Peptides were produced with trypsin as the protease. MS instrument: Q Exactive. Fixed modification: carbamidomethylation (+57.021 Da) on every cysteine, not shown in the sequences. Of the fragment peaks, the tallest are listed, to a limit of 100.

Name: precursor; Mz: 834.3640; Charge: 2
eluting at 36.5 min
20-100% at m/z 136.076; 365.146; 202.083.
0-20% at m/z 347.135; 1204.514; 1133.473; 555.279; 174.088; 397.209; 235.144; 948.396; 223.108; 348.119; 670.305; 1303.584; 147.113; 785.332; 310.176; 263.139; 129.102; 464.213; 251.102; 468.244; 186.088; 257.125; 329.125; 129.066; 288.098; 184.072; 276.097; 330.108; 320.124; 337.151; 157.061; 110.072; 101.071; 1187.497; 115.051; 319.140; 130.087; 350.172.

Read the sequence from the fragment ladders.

The 2+ precursor ion, m/z 834.3640, has neutral mass 1666.713 Da.

y ladder, starting at 19.018 for water plus a proton, read from the C-terminus:
y1 147.113: +128.095 = K
y2 310.176: +163.063 = Y
y3 397.209: +87.033 = S
y4 468.244: +71.035 = A
y5 555.279: +87.035 = S
y6 670.305: +115.026 = D
y7 785.332: +115.027 = D
y8 948.396: +163.064 = Y
y10 1133.473: +185.077 = possibly A + N, or G + Q
y11 1204.514: +71.041 = A
y12 1303.584: +99.070 = V
The gap from the last y ion to the whole peptide (MH+) is 364.14, which corresponds to residues not identified by this step

b series, reading in from the N-terminus, initial value a proton (1.007):
b2 202.083: +201.076 = possibly N + S
b3 365.146: +163.063 = Y
b4 464.213: +99.067 = V

These steps get as far as (201.076 Da)YVA(185.077 Da)YDDSASYK, leaving the gaps open.

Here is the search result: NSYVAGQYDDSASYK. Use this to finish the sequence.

The gap of 201.076 is NS, calculated 201.075.
The gap of 185.077 is GQ, calculated 185.080.
Whole peptide: calculated 1666.711 Da, measured 1666.713.

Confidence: firm
Fragment ions: 101.07 [immonium Q]; 129.07 [int(AG)]; 129.10 [y1-H2O]; 130.09 [y1-NH3]; 136.08 [immonium Y]; 147.11 [y1]; 174.09 [a2]; 184.07 [b2-H2O]; 186.09 [int(GQ)]; 202.08 [b2]; 223.11 [int(SY-CO)]; 235.14 [int(YV-CO)]; 251.10 [int(SY)]; 257.13 [int(AGQ)]; 263.14 [int(YV)]; 310.18 [y2]; 337.15 [a3]; 347.14 [b3-H2O]; 348.12 [b3-NH3]; 350.17 [int(SYV)]; 365.15 [b3]; 397.21 [y3]; 464.21 [b4]; 468.24 [y4]; 555.28 [y5]; 670.31 [y6]; 785.33 [y7]; 948.40 [y8]; 1133.47 [y10]; 1187.50 [y11-NH3]; 1204.51 [y11]; 1303.58 [y12]